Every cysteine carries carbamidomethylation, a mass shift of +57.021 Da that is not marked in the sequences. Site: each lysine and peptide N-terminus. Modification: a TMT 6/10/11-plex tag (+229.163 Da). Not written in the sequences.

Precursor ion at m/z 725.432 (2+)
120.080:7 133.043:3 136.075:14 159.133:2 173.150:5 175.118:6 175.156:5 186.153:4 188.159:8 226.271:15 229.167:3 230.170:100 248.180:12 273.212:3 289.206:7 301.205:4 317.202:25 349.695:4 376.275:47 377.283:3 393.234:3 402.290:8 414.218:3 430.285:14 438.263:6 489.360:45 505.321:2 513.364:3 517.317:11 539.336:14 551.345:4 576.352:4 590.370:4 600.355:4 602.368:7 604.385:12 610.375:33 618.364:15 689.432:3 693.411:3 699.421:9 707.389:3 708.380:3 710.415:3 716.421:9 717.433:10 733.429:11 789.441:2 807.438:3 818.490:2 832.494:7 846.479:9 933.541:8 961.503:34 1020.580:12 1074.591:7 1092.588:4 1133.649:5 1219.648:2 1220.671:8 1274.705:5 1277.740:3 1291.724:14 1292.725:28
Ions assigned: y1 at 376.275, y2 at 489.360, y3 at 604.385, y4 at 733.429, y5 at 832.494, y6 at 933.541, y7 at 1020.580, y8 at 1133.649, b1 at 317.202, b2 at 430.285, b3 at 517.317, b4 at 618.364, b5 at 717.433, b6 at 846.479, b7 at 961.503, b8 at 1074.591, b4-H2O at 600.355, b5-H2O at 699.421, a1 at 289.206, a2 at 402.290, a4 at 590.370, precursor-H2O²⁺ at 716.421, cleaved tag at 230.170
Top hit: SLSTVEDLK
Reliability: very high
Modifications: only the fixed ones; Formula: C58[13C]8H114N12[15N]2O21; Theoretical neutral mass: 1448.8492 Da; Explained intensity: 61%; Backbone bonds with an ion: 8 of 8; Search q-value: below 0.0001; From protein: A-kinase anchor protein 9 (AKAP9, Q99996); Residues: 564-572; Species: Homo sapiens; Measured neutral mass: 1448.849 Da; Residues whose order the peaks leave open: none

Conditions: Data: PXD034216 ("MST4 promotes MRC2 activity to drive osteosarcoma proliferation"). The sample comes from Homo sapiens. The enzyme used for digestion was trypsin. How were the spectra acquired? On Orbitrap Fusion, using HCD.